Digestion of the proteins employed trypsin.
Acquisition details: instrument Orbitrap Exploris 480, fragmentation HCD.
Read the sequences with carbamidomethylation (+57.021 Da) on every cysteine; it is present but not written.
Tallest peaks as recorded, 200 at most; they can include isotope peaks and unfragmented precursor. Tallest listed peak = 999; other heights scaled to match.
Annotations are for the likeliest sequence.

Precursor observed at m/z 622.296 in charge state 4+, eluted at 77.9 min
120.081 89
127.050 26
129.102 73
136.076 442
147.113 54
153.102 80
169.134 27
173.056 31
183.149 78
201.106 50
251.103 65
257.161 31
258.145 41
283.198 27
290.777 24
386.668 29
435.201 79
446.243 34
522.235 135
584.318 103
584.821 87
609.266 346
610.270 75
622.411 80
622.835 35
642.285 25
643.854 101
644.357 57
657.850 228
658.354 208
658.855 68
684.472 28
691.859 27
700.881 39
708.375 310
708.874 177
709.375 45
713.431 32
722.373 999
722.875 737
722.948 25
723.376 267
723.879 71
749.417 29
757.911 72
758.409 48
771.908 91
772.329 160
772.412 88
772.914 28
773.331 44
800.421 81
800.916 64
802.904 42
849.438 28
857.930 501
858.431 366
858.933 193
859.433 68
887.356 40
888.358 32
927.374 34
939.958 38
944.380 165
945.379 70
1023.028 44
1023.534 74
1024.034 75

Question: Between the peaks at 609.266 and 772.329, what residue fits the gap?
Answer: The gap comes to 163.063. The residue that fits is tyrosine (Y), residue mass 163.063.

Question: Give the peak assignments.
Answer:
722.373	b_12++
722.875	b_12++ isotope
857.930	b_15++
136.076	Y immonium
858.431	b_15++ isotope
609.266	y_5+
723.376	b_12++ 2nd isotope
657.850	b_11++
658.354	b_11++ isotope
858.933	b_15++ 2nd isotope
944.380	y_8+
772.329	y_6+
522.235	y_4+
584.318	b_10++
771.908	b_13++
120.081	F immonium
772.412	b_13++ isotope
584.821	b_10++ isotope
800.421	b_14++
435.201	y_3+
610.270	y_5+ isotope
129.102	y_1-H2O+
723.879	b_12++ 3rd isotope
945.379	y_8+ isotope
859.433	b_15++ 3rd isotope
658.855	b_11++ 2nd isotope
251.103	internal YS
800.916	b_14++ isotope
147.113	y_1+
773.331	y_6+ isotope
258.145	y_2-NH3+
887.356	y_7+
446.243	b_8++
888.358	y_7+ isotope
173.056	internal GD
257.161	y_2-H2O+
386.668	y_6++
772.914	b_13++ 2nd isotope

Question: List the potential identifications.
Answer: SRAYSVARLYFEVGDYSSCQK
Certainty: 0.90
Alternative assignments: none

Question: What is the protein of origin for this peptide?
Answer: E3 SUMO-protein ligase RanBP2-like (LOC113492734, A0A7E5VD10), residues 26 to 46.

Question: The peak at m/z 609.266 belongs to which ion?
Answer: The ion y_5+ accounts for m/z 609.266: the last 5 residues (SSCQK), charge 1+.